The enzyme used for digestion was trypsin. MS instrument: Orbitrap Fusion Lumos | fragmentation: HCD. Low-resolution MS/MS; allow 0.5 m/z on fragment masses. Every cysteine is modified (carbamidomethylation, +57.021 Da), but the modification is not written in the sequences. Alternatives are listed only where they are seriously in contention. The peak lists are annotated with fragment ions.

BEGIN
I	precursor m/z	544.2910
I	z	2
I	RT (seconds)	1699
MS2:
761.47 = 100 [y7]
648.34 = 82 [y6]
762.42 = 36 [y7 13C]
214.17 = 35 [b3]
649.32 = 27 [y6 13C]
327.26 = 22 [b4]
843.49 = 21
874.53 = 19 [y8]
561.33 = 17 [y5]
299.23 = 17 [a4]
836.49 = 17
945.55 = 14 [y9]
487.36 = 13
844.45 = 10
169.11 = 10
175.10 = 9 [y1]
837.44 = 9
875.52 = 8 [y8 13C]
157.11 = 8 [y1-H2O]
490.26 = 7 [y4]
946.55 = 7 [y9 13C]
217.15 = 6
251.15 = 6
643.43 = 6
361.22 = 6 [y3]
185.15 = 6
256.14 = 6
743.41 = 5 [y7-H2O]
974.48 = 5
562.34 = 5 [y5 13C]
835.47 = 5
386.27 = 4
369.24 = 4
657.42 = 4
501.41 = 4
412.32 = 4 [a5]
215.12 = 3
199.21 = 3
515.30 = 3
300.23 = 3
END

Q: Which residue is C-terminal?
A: Arginine (R)

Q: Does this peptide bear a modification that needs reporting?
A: Nope.

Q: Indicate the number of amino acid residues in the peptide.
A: The peptide has 11 residues.

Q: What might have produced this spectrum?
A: AAAILSAEADR
Probability correct: 0.99

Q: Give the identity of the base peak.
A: You are looking at y7 at m/z 761.47, which corresponds to the last 7 residues (LSAEADR), charge 1+.

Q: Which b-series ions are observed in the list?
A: b3 and b4.